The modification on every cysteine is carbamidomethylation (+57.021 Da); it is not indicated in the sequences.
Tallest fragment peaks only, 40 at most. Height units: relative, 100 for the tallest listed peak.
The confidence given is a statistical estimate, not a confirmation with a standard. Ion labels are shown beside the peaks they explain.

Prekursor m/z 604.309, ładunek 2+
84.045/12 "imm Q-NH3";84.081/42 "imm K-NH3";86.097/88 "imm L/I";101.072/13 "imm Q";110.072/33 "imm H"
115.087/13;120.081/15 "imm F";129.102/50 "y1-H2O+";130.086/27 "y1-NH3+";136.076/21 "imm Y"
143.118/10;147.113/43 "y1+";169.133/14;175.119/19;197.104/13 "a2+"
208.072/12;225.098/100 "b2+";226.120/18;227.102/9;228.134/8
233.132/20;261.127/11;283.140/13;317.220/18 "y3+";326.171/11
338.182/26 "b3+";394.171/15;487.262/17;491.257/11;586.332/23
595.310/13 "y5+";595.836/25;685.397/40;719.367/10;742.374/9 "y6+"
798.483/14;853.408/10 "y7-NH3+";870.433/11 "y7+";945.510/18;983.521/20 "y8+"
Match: SHIQFYDGIK (prob. 99%)
Formula: C56H82N14O16
Monoisotopic mass: 1206.6033 Da
Explained intensity: 63%
Bonds covered: 6 of 9

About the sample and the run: Protease: trypsin. The spectra come from Q Exactive HF, and fragmentation was by HCD.